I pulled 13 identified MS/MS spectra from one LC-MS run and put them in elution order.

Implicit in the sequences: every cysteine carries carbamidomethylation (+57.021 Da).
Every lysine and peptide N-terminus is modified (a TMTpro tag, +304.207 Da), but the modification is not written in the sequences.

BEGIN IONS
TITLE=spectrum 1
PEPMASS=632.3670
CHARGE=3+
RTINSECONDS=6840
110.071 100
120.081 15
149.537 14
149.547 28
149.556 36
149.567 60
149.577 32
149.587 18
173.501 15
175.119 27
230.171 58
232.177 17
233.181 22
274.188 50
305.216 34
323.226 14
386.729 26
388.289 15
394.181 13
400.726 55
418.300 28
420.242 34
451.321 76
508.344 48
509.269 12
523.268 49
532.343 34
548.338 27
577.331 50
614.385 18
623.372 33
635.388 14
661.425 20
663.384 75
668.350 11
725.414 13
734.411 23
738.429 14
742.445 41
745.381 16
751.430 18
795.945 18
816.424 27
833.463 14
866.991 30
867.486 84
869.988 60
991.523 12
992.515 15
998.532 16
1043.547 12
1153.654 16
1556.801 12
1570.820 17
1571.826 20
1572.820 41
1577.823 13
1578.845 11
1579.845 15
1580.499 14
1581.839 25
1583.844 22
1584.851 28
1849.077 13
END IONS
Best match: DKWDQYK - 0.90
Theoretical neutral mass: 1894.0770 Da
Precursor error: +1.1 ppm
Residues whose order the peaks leave open: W3-D4
Matched peaks: y1 (451.321); y2 (614.385); y3 (742.445); y5 (1043.547); y6^2+ (738.429); b1 (420.242); b4 (1153.654); b4^2+ (577.331); y3-17 (725.414); tag ion (305.216)

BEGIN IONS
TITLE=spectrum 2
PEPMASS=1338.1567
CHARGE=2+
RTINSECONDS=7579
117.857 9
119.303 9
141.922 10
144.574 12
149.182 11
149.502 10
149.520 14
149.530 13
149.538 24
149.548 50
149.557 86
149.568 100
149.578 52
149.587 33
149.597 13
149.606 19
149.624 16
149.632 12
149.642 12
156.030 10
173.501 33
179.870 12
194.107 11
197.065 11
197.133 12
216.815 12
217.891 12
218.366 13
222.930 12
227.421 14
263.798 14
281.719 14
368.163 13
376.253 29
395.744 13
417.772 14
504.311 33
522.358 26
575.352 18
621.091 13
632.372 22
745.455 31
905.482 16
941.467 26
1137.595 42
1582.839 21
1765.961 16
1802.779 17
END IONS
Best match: AQAGLCVCASSEPVCGSDAK - 0.90
Theoretical neutral mass: 2674.3010 Da
Precursor error: -0.8 ppm
Residues whose order the peaks leave open: V7-E12, P13-V14, C15-D18, A19-K20
Matched peaks: y2 (522.358); y6 (941.467); y8 (1137.595); b1 (376.253); b2 (504.311); b3 (575.352); b4 (632.372); b5 (745.455); b6 (905.482)

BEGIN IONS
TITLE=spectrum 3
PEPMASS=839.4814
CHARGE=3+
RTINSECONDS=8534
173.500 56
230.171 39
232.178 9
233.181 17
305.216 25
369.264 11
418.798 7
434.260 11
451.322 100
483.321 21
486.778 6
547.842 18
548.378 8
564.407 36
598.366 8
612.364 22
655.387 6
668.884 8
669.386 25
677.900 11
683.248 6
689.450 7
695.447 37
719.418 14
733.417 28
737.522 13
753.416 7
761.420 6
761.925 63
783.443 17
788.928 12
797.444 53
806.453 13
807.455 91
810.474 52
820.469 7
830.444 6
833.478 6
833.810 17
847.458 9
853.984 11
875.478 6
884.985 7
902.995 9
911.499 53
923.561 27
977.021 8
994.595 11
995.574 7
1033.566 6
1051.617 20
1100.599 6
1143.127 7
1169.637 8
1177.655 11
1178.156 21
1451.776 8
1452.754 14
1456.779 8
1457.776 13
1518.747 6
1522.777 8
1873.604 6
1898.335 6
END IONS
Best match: KVEEENQGAIDMIK - 0.99
Theoretical neutral mass: 2515.4138 Da
Precursor error: +3.4 ppm
Residues whose order the peaks leave open: none
Matched peaks: y1 (451.322); y2 (564.407); y3 (695.447); y4 (810.474); y5 (923.561); y6 (994.595); y7 (1051.617); b1 (737.522); b1^2+ (369.264); b2^2+ (418.798); b3^2+ (483.321); b4^2+ (547.842); b5^2+ (612.364); b6^2+ (669.386); b7^2+ (733.417); b8^2+ (761.925); b9^2+ (797.444); b10^2+ (853.984); b11^2+ (911.499); b12^2+ (977.021); b13^2+ (1033.566); b8-17^2+ (753.416); b9-17^2+ (788.928); b11-17^2+ (902.995); p-18^3+ (833.478); p-17^3+ (833.810); tag ion (305.216)

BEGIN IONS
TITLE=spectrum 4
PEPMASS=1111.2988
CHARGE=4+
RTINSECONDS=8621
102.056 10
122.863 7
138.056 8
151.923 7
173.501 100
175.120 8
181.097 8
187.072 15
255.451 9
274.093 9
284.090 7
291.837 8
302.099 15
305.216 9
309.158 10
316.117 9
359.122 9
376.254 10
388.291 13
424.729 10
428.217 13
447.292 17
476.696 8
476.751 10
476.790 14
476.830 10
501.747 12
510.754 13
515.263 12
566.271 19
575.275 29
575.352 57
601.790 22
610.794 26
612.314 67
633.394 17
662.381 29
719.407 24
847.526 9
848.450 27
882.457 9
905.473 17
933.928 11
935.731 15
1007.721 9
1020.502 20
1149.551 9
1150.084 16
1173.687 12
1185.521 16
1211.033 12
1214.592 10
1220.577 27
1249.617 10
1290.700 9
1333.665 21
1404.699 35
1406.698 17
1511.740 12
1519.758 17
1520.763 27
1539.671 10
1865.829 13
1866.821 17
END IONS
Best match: AAQSGEGDEALAPTQTLAEKPTEGPEAGGAEEEPPGGER - 0.90
Theoretical neutral mass: 4441.1654 Da
Precursor error: +0.2 ppm
Residues whose order the peaks leave open: P13-L17, A18-K20, P21-E33, P35-G36, G37-E38
Matched peaks: y1 (175.120); y3^2+ (181.097); y5 (515.263); y6 (612.314); y19 (1865.829); y22^2+ (1249.617); y27^2+ (1519.758); b1 (376.254); b2 (447.292); b3 (575.352); b4 (662.381); b5 (719.407); b6 (848.450); b7 (905.473); b8 (1020.502); b9 (1149.551); b10 (1220.577); b11 (1333.665); b12 (1404.699); internal GE (187.072); internal EGD-18 (284.090); internal EGD (302.099); internal PPGG (309.158); internal DEA (316.117); internal GEGD (359.122); internal PTQT (428.217); internal AEK (633.394); Imm-E (102.056); tag ion (305.216); y19 iso1 (1866.821)

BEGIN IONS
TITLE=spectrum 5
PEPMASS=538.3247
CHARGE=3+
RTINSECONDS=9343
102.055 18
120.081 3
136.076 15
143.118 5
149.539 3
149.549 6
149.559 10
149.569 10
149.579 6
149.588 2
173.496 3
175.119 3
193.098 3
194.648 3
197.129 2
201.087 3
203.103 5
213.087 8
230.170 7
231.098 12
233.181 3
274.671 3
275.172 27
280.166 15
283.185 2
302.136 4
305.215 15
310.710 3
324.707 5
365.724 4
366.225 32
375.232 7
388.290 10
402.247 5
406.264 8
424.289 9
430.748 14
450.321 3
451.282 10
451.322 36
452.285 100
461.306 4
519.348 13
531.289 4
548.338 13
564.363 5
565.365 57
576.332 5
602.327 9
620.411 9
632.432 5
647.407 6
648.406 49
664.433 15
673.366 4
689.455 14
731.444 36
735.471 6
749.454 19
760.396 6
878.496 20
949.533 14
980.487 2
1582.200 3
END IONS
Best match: FPVTEAVNK - 0.99
Theoretical neutral mass: 1611.9481 Da
Precursor error: +2.6 ppm
Residues whose order the peaks leave open: P2-V3
Matched peaks: y1 (451.322); y2 (565.365); y2^2+ (283.185); y3 (664.433); y4 (735.471); b1 (452.285); b3 (648.406); b4 (749.454); b5 (878.496); b6 (949.533); y2-17 (548.338); y2-17^2+ (274.671); y3-17 (647.407); b4-18 (731.444); a1 (424.289); a3 (620.411); internal PV (197.129); internal EA (201.087); internal TE-28 (203.103); internal TE-18 (213.087); internal TE (231.098); internal TEA (302.136); Imm-E (102.055); Imm-F (120.081); tag ion (305.215)

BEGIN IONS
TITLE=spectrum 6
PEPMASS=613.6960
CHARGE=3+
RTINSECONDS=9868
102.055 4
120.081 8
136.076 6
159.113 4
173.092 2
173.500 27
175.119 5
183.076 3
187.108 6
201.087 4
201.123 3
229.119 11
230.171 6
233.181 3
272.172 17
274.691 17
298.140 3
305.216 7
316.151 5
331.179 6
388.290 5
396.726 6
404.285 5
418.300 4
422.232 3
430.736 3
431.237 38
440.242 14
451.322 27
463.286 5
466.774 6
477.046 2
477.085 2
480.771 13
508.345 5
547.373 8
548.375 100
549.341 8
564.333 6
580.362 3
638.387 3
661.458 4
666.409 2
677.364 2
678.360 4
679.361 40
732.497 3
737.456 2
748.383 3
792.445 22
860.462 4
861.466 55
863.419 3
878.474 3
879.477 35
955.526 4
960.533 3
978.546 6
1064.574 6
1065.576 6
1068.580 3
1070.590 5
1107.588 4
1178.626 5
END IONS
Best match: GTTDLSVEALPK - 0.99
Theoretical neutral mass: 1838.0646 Da
Precursor error: +0.8 ppm
Residues whose order the peaks leave open: G1-T2
Matched peaks: y1 (451.322); y2 (548.375); y2^2+ (274.691); y3 (661.458); y4 (732.497); b2 (463.286); b3 (564.333); b4 (679.361); b5 (792.445); b6 (879.477); b7 (978.546); b8 (1107.588); b9 (1178.626); b6-18 (861.466); b7-18 (960.533); internal SV-28 (159.113); internal EA-28 (173.092); internal EA-18 (183.076); internal SV (187.108); internal EA (201.087); internal LS (201.123); internal DL (229.119); internal DLS-18 (298.140); internal DLS (316.151); Imm-E (102.055); tag ion (305.216)

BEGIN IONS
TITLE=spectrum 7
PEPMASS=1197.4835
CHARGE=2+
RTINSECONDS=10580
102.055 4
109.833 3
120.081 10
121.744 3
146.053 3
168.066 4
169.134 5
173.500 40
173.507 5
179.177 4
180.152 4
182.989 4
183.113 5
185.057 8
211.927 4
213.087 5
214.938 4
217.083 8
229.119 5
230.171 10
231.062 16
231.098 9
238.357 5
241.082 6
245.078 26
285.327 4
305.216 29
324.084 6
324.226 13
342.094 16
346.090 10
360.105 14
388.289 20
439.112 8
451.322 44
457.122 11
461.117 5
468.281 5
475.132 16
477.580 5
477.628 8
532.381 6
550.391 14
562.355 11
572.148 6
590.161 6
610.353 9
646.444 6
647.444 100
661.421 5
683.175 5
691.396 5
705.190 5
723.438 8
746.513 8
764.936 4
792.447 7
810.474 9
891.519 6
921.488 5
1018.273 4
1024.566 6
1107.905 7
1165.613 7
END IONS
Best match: YAALSVDGEDEDEGDDCTE - 0.90
Theoretical neutral mass: 2392.9661 Da
Precursor error: -5.7 ppm
Residues whose order the peaks leave open: V6-D7, G8-E19
Matched peaks: b1 (468.281); b3 (610.353); b4 (723.438); b5 (810.474); b7 (1024.566); y2-18 (231.098); Imm-E (102.055); tag ion (305.216)

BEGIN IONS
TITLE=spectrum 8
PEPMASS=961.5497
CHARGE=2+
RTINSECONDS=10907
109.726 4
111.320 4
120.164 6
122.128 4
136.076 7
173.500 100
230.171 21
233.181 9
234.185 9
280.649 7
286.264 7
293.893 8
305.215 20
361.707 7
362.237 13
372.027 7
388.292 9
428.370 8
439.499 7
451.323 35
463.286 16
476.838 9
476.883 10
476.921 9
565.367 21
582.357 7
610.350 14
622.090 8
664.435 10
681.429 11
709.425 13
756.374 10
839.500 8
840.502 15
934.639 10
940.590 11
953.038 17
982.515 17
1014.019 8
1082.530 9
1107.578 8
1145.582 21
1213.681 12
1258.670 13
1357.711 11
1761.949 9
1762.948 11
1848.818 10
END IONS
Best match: GTFVSGEYLVNK - 0.99
Theoretical neutral mass: 1921.0806 Da
Precursor error: +2.2 ppm
Residues whose order the peaks leave open: S5-E7
Matched peaks: y1 (451.323); y2 (565.367); y3 (664.435); y5 (940.590); y8 (1213.681); b1 (362.237); b2 (463.286); b3 (610.350); b4 (709.425); b7 (982.515); b8 (1145.582); b9 (1258.670); a3 (582.357); a4 (681.429); p-17^2+ (953.038); Imm-Y (136.076); tag ion (305.215)

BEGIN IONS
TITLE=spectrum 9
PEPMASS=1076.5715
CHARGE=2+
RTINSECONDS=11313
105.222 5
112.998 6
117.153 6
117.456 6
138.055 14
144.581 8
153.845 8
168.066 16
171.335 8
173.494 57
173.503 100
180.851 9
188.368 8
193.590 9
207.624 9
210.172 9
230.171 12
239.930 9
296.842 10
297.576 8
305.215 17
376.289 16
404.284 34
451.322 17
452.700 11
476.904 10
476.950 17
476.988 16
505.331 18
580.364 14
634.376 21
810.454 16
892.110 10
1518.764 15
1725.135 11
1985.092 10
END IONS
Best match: VTEPFSYDVTEEK - 0.99
Theoretical neutral mass: 2151.1233 Da
Precursor error: +2.4 ppm
Residues whose order the peaks leave open: P4-V9, T10-E11
Matched peaks: y1 (451.322); y2 (580.364); y4 (810.454); y10 (1518.764); b1 (404.284); b2 (505.331); b3 (634.376); a1 (376.289); tag ion (305.215)

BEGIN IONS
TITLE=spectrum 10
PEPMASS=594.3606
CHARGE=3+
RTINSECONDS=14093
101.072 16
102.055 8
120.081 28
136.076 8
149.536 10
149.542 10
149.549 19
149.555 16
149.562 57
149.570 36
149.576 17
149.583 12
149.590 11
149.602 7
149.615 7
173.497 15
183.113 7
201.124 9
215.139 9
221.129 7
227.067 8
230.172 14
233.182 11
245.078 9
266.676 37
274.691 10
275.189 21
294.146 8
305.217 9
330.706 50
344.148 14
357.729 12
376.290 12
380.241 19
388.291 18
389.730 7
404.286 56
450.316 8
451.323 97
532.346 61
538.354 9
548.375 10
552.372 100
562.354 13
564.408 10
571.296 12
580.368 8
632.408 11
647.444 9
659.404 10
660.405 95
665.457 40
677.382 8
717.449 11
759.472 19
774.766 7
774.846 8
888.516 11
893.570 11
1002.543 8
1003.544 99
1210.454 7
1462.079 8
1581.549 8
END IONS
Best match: VQQVEDLLTK - 0.99
Theoretical neutral mass: 1780.0591 Da
Precursor error: +0.5 ppm
Residues whose order the peaks leave open: none
Matched peaks: y1 (451.323); y2 (552.372); y3 (665.457); y5 (893.570); b1 (404.286); b2 (532.346); b3 (660.405); b4 (759.472); b5 (888.516); b6 (1003.544); y3-18 (647.444); a1 (376.290); a3 (632.408); internal LT (215.139); internal ED-18 (227.067); internal ED (245.078); internal VED (344.148); Imm-Q (101.072); Imm-E (102.055); tag ion (305.217)

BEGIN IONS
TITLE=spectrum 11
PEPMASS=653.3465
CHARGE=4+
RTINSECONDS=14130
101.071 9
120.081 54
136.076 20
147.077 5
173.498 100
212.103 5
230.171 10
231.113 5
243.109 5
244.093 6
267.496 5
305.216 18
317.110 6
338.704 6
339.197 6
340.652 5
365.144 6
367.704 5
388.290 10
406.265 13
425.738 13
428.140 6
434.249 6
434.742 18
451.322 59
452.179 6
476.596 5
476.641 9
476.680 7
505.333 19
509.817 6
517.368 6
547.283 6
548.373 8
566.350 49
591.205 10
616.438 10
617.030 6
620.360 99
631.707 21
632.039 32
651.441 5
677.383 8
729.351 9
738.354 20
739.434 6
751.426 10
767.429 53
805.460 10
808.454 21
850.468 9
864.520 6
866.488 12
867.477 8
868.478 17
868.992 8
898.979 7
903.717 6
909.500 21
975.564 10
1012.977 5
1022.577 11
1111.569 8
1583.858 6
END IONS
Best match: TVDFTQDSNYLLTGGQDK - 0.99
Theoretical neutral mass: 2609.3470 Da
Precursor error: +3.8 ppm
Residues whose order the peaks leave open: Q6-D7, S8-L11, G15-Q16
Matched peaks: y1 (451.322); y2 (566.350); y4 (751.426); y5 (808.454); y6 (909.500); y7 (1022.577); b1 (406.265); b2 (505.333); b3 (620.360); b4 (767.429); b5 (868.478); b7 (1111.569); y3-17 (677.383); y3-18^2+ (338.704); y3-17^2+ (339.197); y4-17^2+ (367.704); b5-18 (850.468); a4 (739.434); internal GGQ (243.109); internal QD (244.093); internal DSN (317.110); internal SNY (365.144); Imm-Q (101.071); Imm-F (120.081); Imm-Y (136.076); tag ion (305.216)

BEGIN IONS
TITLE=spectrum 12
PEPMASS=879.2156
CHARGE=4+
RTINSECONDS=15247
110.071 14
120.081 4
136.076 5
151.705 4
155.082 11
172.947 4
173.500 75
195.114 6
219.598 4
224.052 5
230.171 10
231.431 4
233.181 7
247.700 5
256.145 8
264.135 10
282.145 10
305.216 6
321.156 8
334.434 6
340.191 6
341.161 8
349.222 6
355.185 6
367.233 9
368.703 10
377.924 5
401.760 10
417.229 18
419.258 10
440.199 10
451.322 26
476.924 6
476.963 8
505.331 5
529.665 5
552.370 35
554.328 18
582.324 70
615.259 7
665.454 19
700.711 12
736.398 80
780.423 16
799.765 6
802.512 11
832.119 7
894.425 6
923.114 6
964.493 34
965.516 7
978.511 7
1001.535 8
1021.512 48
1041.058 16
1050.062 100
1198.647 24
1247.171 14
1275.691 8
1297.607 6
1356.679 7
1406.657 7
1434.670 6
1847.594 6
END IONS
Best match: GGYPGPMGPPSIPPSFRPEDELEHLTK - 0.90
Theoretical neutral mass: 3512.8259 Da
Precursor error: +2.1 ppm
Residues whose order the peaks leave open: G1-G2, P4-G5, P6-M7, P10-I12, P14-E23
Matched peaks: y1 (451.322); y2 (552.370); y3 (665.454); y4 (802.512); y4^2+ (401.760); y14^2+ (1001.535); y15^2+ (1050.062); y18^2+ (1198.647); y19^2+ (1247.171); y20^2+ (1275.691); b2 (419.258); b3 (582.324); b5 (736.398); b7 (964.493); b8 (1021.512); b23^2+ (1356.679); y15-18^2+ (1041.058); a3 (554.328); internal PG (155.082); internal PP (195.114); internal PPS-18 (264.135); internal PPS (282.145); internal PGPMG (440.199); Imm-H (110.071); Imm-F (120.081); Imm-Y (136.076); tag ion (305.216)

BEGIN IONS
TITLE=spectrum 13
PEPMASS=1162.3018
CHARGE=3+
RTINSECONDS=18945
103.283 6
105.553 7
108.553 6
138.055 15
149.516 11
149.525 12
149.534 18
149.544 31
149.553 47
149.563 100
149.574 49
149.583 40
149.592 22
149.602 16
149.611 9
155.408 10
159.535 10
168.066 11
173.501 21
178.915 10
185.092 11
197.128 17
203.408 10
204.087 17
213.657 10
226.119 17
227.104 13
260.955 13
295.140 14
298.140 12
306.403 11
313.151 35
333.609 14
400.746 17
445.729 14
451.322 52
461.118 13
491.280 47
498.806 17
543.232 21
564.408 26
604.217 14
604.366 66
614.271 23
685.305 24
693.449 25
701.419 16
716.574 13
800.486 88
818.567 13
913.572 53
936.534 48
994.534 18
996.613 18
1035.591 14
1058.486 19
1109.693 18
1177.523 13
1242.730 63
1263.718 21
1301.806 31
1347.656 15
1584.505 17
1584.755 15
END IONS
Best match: ADLPVITIDPASPQSPESVDLVNEELK - 0.99
Theoretical neutral mass: 3483.8845 Da
Precursor error: -0.3 ppm
Residues whose order the peaks leave open: A1-D2, T7-D9, P10-S12, P13-V19, D20-V22, N23-E24
Matched peaks: y1 (451.322); y2 (564.408); y3 (693.449); y5 (936.534); y8 (1263.718); y15^2+ (994.534); b2 (491.280); b3 (604.366); b4 (701.419); b5 (800.486); b6 (913.572); b9 (1242.730); b7-18 (996.613); b8-18 (1109.693); internal SPQ-18 (295.140); internal SPQ (313.151)

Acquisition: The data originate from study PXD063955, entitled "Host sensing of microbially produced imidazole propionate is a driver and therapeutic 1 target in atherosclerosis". Sample origin: Mus musculus. Proteins were subjected to digestion with trypsin. MS instrument: Orbitrap Fusion | fragmentation: HCD.